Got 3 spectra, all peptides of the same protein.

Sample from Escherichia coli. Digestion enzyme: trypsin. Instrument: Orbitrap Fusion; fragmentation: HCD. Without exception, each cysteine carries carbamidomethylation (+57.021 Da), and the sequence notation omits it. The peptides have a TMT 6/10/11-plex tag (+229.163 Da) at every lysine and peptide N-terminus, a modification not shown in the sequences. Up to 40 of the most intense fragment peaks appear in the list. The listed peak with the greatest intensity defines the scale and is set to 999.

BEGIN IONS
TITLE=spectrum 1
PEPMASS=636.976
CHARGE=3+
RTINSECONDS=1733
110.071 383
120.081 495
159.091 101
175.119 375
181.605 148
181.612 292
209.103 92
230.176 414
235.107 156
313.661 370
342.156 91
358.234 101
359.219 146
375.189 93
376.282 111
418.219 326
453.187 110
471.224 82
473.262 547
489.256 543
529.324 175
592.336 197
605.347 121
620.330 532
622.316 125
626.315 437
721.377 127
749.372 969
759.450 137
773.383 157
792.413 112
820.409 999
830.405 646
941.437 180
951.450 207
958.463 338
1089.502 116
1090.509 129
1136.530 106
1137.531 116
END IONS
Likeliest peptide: ENFEAMQGFHAGWR, probability 0.99
Peak assignments: 110.071 [imm H] | 120.081 [imm F] | 159.091 [imm W] | 175.119 [y1] | 209.103 [int HA] | 313.661 [y5^2] | 342.156 [int GFH] | 418.219 [y3] | 471.224 [y8-17^2] | 489.256 [y4] | 592.336 [a3] | 620.330 [b3] | 626.315 [y5] | 749.372 [b4] | 773.383 [y6] | 792.413 [a5] | 820.409 [b5] | 830.405 [y7] | 941.437 [y8-17] | 951.450 [b6] | 958.463 [y8] | 1089.502 [y9] | 1090.509 [y9 13C] | 1136.530 [b8] | 1137.531 [b8 13C]

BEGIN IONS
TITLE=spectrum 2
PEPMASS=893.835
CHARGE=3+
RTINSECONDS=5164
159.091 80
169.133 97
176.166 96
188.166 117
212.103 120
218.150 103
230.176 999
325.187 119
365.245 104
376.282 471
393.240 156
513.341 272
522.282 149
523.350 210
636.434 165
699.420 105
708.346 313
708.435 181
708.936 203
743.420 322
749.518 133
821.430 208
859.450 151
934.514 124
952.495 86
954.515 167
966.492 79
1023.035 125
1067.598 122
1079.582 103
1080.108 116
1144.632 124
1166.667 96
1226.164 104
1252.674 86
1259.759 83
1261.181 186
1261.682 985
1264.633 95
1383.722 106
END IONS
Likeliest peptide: YEGEIIQSDRPGENILLFK, probability 0.99
Peak assignments: 365.245 [a1] | 376.282 [y1] | 393.240 [b1] | 522.282 [b2] | 523.350 [y2] | 636.434 [y3] | 699.420 [y10-18^2] | 708.346 [b4] | 708.435 [y10^2] | 708.936 [y10^2 13C] | 749.518 [y4] | 821.430 [b5] | 934.514 [b6] | 1259.759 [y9] | 1264.633 [b9]

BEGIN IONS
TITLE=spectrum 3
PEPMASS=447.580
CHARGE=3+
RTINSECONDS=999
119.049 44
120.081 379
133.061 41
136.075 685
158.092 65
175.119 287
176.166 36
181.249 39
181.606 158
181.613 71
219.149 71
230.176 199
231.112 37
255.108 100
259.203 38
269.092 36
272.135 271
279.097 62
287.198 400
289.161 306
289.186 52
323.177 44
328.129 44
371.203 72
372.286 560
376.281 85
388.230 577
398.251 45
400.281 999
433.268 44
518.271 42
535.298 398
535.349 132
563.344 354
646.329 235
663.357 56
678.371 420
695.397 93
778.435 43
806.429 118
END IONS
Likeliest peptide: GIYDQFVNR, probability 0.99
Peak assignments: 120.081 [imm F] | 136.075 [imm Y] | 158.092 [y1-17] | 175.119 [y1] | 272.135 [y2-17] | 279.097 [int YD] | 289.161 [y2] | 371.203 [y3-17] | 388.230 [y3] | 518.271 [y4-17] | 535.298 [y4] | 535.349 [a3] | 563.344 [b3] | 646.329 [y5-17] | 663.357 [y5] | 678.371 [b4] | 806.429 [b5]

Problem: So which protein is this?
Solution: Lactaldehyde dehydrogenase (aldA, P25553).

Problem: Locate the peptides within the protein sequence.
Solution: YEGEIIQSDRPGENILLFK (122-140), GIYDQFVNR (296-304), ENFEAMQGFHAGWR (440-453).

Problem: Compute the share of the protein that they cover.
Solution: Of 479 residues, they cover 42 (9%).